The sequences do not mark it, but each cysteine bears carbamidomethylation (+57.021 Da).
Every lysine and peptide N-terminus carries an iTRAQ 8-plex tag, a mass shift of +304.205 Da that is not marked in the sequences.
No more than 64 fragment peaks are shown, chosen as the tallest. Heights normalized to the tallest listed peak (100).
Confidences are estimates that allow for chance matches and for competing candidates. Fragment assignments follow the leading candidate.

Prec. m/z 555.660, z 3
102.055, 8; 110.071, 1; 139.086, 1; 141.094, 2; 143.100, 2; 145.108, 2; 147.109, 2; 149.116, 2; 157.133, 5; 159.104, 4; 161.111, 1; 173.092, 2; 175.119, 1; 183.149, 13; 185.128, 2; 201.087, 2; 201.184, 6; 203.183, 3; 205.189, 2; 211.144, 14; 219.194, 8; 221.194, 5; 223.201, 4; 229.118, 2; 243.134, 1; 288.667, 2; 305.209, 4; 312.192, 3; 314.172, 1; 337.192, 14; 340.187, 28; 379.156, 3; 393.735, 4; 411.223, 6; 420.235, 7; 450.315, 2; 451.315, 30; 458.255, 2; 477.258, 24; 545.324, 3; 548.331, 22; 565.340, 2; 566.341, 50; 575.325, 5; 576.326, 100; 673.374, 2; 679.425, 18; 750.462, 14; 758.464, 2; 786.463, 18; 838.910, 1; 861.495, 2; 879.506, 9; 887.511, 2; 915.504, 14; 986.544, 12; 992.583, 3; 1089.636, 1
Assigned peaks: 451.315 (y1), 566.341 (y2), 679.425 (y3), 750.462 (y4), 879.506 (y5), 992.583 (y6), 1089.636 (y7), 545.324 (y7++), 420.235 (b1), 477.258 (b2), 576.326 (b3), 673.374 (b4), 786.463 (b5), 915.504 (b6), 986.544 (b7), 861.495 (y5-H2O), 548.331 (a3), 758.464 (a5), 887.511 (a6), 157.133 (internal-AL-CO), 173.092 (internal-EA-CO), 183.149 (internal-PL-CO), 185.128 (internal-AL), 201.087 (internal-EA), 211.144 (internal-PL), 229.118 (internal-LD), 243.134 (internal-LE), 314.172 (internal-LEA), 340.187 (internal-PLE), 411.223 (internal-PLEA), 102.055 (imm(E)), 305.209 (tag ion)
Candidates:
  DGVPLEALDK [almost certain, 99%]
Matched intensity: 83%; Bond coverage: 9 of 9; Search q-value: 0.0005; Protein match: enoyl-CoA hydratase (PTTT1_LOCUS37933, A0A8J9SSE8); Position in protein: 488-497; Observed mass: 1663.958 Da; Residues the ladder does not order: none

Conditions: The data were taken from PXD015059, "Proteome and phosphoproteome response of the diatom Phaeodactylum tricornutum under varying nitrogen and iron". Biological source: Phaeodactylum tricornutum. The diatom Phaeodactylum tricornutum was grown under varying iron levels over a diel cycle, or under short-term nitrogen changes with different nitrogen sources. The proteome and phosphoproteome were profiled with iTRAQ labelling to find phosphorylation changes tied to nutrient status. Sample conditions: material: cells. Proteolytic enzyme: trypsin. The mass spectrometer used for acquisition was LTQ Orbitrap Velos.